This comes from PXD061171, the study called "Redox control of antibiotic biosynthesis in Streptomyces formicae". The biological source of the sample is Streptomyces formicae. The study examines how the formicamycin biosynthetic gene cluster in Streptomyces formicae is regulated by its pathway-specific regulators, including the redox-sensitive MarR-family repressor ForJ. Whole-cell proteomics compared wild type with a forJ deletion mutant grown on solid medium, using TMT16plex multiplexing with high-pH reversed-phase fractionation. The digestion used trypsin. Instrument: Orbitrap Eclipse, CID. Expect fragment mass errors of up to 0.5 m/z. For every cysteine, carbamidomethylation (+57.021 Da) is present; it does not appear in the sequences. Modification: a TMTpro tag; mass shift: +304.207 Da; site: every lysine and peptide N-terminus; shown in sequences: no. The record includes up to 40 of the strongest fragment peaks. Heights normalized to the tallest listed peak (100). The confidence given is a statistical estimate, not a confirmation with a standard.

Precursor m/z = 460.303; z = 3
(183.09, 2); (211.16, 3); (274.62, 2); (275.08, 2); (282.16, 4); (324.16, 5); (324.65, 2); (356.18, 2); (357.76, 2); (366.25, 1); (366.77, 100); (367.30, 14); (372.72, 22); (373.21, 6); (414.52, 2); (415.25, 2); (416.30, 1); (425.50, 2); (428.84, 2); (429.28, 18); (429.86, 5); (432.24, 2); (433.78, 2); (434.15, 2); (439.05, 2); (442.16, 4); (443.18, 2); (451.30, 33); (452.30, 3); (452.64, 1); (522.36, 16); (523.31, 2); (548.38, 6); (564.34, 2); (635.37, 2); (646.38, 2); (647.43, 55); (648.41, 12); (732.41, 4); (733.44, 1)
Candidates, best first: {"ATAVPLAK": "99%"}
Formula: C51[13C]14H113N11[15N]4O16 | Calculated monoisotopic mass: 1377.8841 Da | Backbone bonds with an ion: 5 of 7 | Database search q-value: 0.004 | Protein match: Carbamoyl phosphate synthase large chain (carB, A0A291Q485) | Protein's organism: Streptomyces formicae | Measured neutral mass: 1377.887 Da | Order taken from the database: A1-A3
Ions assigned:
mz,ion
324.16,b4^2
366.77,y4^2
372.72,b5^2
429.28,b6^2
451.30,y1
452.30,y1 isotope
522.36,y2
523.31,y2 isotope
548.38,b3
647.43,b4
648.41,b4 isotope
732.41,y4
733.44,y4 isotope